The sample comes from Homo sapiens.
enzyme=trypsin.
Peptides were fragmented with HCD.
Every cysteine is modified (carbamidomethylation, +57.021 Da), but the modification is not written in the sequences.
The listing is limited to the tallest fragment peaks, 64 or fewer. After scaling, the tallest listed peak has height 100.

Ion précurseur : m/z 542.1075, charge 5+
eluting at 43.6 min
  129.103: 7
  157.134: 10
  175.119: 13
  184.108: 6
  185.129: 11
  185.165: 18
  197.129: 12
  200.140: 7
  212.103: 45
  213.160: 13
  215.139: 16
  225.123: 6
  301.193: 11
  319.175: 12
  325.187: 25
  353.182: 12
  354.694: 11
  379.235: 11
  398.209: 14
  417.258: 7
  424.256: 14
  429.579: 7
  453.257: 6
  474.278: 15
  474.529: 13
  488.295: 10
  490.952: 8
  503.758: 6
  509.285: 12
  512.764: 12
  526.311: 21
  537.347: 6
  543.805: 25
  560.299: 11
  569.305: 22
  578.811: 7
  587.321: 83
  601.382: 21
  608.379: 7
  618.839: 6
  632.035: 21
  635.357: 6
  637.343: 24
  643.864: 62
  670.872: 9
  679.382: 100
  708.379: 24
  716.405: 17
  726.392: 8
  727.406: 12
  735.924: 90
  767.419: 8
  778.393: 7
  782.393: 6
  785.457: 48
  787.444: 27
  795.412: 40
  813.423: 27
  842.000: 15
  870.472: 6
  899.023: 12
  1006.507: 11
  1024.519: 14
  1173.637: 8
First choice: ELQRQASPNIVIALSGNKADLANKR, 99%
PTMs: none; Precursor mass error: +2.8 ppm; Share of listed intensity explained: 92%; Bond coverage: 17 of 24; Protein match: Ras-related protein Rab-5A (RAB5A, P20339); Protein positions: 117-141; Protein's organism: Homo sapiens; Precursor neutral mass: 2705.501 Da; Order not shown by the fragments: E1-R4, Q5-A6, G16-K18, N23-K24
Peak labels:
mz,ion
157.13,int IA-CO
175.12,y1
184.11,int PN-CO
185.13,int IA
185.17,int IV-CO
200.14,int KA
212.10,int PN
213.16,int IV
215.14,a2
225.12,b2-H2O
301.19,y5++
319.18,b5-H2O++
325.19,int PNI
353.18,b3-H2O
354.69,b6-H2O++
398.21,b7-H2O++
417.26,y3
424.26,int PNIV
429.58,y12+++
453.26,y13+++
488.30,y4
490.95,y14+++
503.76,b9-H2O++
509.29,b4-H2O
512.76,b9++
526.31,int LQRQ
543.81,y10++
560.30,b10-H2O++
569.31,b10++
578.81,y11-NH3++
587.32,y11++
601.38,y5
608.38,int PNIVIA
618.84,b11++
632.04,y18+++
637.34,b5-H2O
643.86,y12++
670.87,y13-NH3++
679.38,y13++
708.38,b6-H2O
716.41,y6
726.39,b6
727.41,y21+++
735.92,y14++
785.46,y15++
787.44,y7
795.41,b7-H2O
813.42,b7
842.00,y16++
899.02,y17++
1006.51,b9-H2O
1024.52,b9
1173.64,y11